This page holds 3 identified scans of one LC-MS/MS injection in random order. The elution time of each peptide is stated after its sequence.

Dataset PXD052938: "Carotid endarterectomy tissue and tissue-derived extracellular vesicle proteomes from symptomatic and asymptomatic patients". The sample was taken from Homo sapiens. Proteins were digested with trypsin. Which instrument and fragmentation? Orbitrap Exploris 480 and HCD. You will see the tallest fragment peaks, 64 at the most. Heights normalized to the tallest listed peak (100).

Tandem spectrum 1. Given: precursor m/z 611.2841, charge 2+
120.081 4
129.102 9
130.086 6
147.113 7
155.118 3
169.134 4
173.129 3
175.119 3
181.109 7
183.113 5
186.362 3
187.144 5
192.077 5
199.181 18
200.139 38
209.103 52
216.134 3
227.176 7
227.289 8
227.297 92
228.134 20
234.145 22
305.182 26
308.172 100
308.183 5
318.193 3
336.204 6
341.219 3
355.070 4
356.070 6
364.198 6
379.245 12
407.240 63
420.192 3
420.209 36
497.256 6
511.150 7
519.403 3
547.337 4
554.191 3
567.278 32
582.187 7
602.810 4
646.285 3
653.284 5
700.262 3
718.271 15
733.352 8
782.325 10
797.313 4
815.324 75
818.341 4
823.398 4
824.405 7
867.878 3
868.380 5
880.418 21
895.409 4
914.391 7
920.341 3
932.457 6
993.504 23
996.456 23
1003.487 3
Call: AHVVPC(triox)FDASK
Confidence: 90%
Alternatives: none close
Ion assignments:
120.081 4 immonium F
129.102 9 y1-H2O
130.086 6 y1-NH3
147.113 7 y1
155.118 3 none
169.134 4 none
173.129 3 none
175.119 3 none
181.109 7 a2
183.113 5 none
186.362 3 none
187.144 5 none
192.077 5 none
199.181 18 none
200.139 38 none
209.103 52 b2
216.134 3 y2-H2O
227.176 7 none
227.289 8 none
227.297 92 none
228.134 20 none
234.145 22 y2
305.182 26 y3
308.172 100 b3
308.183 5 none
318.193 3 none
336.204 6 int(HVV)
341.219 3 none
355.070 4 none
356.070 6 none
364.198 6 none
379.245 12 a4
407.240 63 b4
420.192 3 none
420.209 36 y4
497.256 6 none
511.150 7 int(PC(triox)FD)
519.403 3 none
547.337 4 none
554.191 3 none
567.278 32 y5
582.187 7 int(PC(triox)FDA)
602.810 4 none
646.285 3 none
653.284 5 none
700.262 3 y6-H2O
718.271 15 y6
733.352 8 none
782.325 10 none
797.313 4 y7-H2O
815.324 75 y7
818.341 4 none
823.398 4 none
824.405 7 none
867.878 3 none
868.380 5 none
880.418 21 none
895.409 4 none
914.391 7 y8
920.341 3 none
932.457 6 none
993.504 23 none
996.456 23 none
1003.487 3 none
RT (min): 30.8

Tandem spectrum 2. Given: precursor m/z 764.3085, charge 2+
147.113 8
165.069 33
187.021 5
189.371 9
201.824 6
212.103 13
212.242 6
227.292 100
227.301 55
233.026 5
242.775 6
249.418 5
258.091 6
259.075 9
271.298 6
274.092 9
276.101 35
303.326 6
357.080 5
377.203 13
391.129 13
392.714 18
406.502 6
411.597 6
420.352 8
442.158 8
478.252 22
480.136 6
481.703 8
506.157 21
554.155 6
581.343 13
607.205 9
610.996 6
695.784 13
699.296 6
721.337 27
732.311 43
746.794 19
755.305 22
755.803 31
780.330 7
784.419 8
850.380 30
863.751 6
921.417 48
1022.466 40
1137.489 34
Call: M(ox)QN(deam)DTAENETTEK
Confidence: 99%
Alternatives: none close
Ion assignments:
147.113 8 y1
165.069 33 none
187.021 5 none
189.371 9 none
201.824 6 none
212.103 13 b2-CH4SO
212.242 6 none
227.292 100 none
227.301 55 none
233.026 5 none
242.775 6 none
249.418 5 none
258.091 6 b2-H2O
259.075 9 b2-NH3
271.298 6 none
274.092 9 none
276.101 35 b2
303.326 6 none
357.080 5 none
377.203 13 y3
391.129 13 b3
392.714 18 none
406.502 6 none
411.597 6 none
420.352 8 none
442.158 8 b4-CH4SO
478.252 22 y4
480.136 6 none
481.703 8 none
506.157 21 b4
554.155 6 none
581.343 13 none
607.205 9 b5
610.996 6 none
695.784 13 none
699.296 6 none
721.337 27 y6
732.311 43 precursor-CH4SO 2+
746.794 19 none
755.305 22 precursor-H2O 2+
755.803 31 precursor-NH3 2+
780.330 7 none
784.419 8 none
850.380 30 y7
863.751 6 none
921.417 48 y8
1022.466 40 y9
1137.489 34 y10
RT (min): 7.5

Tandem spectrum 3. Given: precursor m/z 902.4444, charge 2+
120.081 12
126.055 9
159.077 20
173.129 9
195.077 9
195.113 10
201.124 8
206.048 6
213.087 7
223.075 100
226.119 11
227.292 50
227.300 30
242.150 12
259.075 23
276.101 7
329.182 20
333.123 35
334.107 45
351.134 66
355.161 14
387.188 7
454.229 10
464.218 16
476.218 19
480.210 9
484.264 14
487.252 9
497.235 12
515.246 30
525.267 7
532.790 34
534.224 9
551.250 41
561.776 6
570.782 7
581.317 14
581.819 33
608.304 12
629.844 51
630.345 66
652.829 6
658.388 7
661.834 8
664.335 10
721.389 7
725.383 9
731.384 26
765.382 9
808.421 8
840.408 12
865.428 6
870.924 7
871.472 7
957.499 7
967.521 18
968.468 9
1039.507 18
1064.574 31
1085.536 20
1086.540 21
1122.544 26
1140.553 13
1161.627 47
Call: LGTDQPLDQATISLQM(ox)G
Confidence: 99%
Alternatives: none close
Ion assignments:
120.081 12 none
126.055 9 none
159.077 20 y2-CH4SO
173.129 9 none
195.077 9 none
195.113 10 none
201.124 8 none
206.048 6 none
213.087 7 none
223.075 100 y2
226.119 11 none
227.292 50 none
227.300 30 none
242.150 12 none
259.075 23 none
276.101 7 none
329.182 20 int(SLQ)
333.123 35 y3-H2O
334.107 45 y3-NH3
351.134 66 y3
355.161 14 none
387.188 7 b4
454.229 10 int(DQPL)
464.218 16 y4
476.218 19 int(SLQM(ox))
480.210 9 none
484.264 14 none
487.252 9 a5
497.235 12 b5-H2O
515.246 30 b5
525.267 7 int(PLDQA)
532.790 34 none
534.224 9 y5-NH3
551.250 41 y5
561.776 6 none
570.782 7 none
581.317 14 none
581.819 33 none
608.304 12 none
629.844 51 none
630.345 66 none
652.829 6 none
658.388 7 none
661.834 8 none
664.335 10 y6
721.389 7 none
725.383 9 b7
731.384 26 none
765.382 9 y7
808.421 8 none
840.408 12 b8
865.428 6 none
870.924 7 none
871.472 7 none
957.499 7 none
967.521 18 none
968.468 9 b9
1039.507 18 b10
1064.574 31 none
1085.536 20 none
1086.540 21 none
1122.544 26 b11-H2O
1140.553 13 b11
1161.627 47 none
RT (min): 63.3